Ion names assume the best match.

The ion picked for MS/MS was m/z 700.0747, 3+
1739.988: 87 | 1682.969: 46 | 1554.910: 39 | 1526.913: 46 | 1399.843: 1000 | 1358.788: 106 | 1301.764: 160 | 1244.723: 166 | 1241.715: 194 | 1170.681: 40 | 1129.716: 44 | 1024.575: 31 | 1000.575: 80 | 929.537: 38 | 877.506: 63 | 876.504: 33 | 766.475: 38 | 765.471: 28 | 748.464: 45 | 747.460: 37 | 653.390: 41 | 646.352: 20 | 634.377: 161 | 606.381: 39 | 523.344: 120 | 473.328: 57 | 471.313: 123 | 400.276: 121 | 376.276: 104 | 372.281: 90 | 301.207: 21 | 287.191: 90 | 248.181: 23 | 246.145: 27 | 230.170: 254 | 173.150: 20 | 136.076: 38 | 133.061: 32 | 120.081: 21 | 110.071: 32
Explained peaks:
ion	m/z
y1 +N	133.061
y2 +I	246.145
b1 +(tmt)-A	301.207
b2 +V	400.276
b6	1129.716
b8 +GD	1301.764
b9 +G	1358.788
b11 +PV	1554.910
b12 +Q	1682.969
b13 +G	1739.988
a2	372.281
a11	1526.913
tag ion	230.170
Candidates, best first:
1. (tmt)-AVC(cam)VLK(tmt)GDGPVQGIIN [confident]
Mods: a TMT 6/10/11-plex tag on the N-terminus, carbamidomethylation on C3 and a TMT 6/10/11-plex tag on K6 | Formula: C87[13C]8H162N22[15N]2O26S | Calculated monoisotopic mass: 2097.2022 Da | Error: +0.0 ppm | Species: Homo sapiens | Stretches of unproven order: C3-K6, G7-D8, P10-V11

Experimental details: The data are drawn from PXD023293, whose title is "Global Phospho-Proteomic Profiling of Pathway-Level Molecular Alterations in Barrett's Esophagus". The origin of the sample is Homo sapiens. The sample: material: esophageal biopsy; multiplexed: Barrett's esophagus, paired adjacent normal and non-Barrett's control biopsies. Enzymatic digestion was performed using trypsin. Note that the instrument was Q Exactive HF-X. Multiply charged fragments may be listed at their singly charged m/z, since the data were charge-deconvoluted.